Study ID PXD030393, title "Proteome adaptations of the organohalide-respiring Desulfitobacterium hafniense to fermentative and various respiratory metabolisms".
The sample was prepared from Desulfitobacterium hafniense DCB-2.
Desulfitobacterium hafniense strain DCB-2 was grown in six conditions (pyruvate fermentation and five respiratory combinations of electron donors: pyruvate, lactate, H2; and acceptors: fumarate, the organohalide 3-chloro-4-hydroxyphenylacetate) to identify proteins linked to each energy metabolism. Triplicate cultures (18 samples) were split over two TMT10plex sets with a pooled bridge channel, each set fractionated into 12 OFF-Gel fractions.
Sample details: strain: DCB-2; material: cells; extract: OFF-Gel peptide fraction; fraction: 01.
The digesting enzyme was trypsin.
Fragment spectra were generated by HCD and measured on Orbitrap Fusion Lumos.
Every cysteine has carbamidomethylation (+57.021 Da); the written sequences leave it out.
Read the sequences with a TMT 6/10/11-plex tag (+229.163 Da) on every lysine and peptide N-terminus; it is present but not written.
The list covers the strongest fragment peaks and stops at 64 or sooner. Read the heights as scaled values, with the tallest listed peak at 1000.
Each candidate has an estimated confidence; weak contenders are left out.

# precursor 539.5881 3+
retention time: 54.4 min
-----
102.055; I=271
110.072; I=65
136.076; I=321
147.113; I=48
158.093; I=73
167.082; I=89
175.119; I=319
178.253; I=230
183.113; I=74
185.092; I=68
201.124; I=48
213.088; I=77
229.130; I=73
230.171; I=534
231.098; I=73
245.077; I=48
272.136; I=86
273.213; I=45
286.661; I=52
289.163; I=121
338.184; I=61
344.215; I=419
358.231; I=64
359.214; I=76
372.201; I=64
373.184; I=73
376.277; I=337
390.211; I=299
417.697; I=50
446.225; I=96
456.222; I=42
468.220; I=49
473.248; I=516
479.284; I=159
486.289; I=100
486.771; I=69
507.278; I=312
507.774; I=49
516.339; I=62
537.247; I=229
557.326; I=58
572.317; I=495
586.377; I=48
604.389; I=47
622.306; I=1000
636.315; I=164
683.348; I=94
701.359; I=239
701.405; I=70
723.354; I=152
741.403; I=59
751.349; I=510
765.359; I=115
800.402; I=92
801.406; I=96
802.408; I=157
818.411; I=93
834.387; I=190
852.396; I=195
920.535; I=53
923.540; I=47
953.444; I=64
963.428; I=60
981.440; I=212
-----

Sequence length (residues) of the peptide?
11 residues in total.

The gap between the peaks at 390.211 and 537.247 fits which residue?
Subtraction gives 147.036, which matches the residue mass of methionine (M) with oxidation (147.035).

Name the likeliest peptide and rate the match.
* NYDETEVM[+15.9949]TNR (0.99)

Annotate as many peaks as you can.
imm(E) 102.055; imm(Y) 136.076; y1-NH3 158.093; y1 175.119; int(ET-H2O) 213.088; tag ion 230.171; int(ET) 231.098; int(DE) 245.077; y2-NH3 272.136; y2 289.163; b1 344.215; y3-H2O 372.201; y3-NH3 373.184; y3 390.211; y4-CH4SO 473.248; a2 479.284; b2 507.278; y4 537.247; y5-CH4SO 572.317; b3 622.306; y5 636.315; y6-CH4SO 701.359; a4 723.354; b4 751.349; y6 765.359; y7-CH4SO 802.408; b5-H2O 834.387; b5 852.396; a6 953.444; b6-H2O 963.428; b6 981.440

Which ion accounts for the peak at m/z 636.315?
mz=636.315; ion=y5; description=the last 5 residues (VMTNR), charge 1+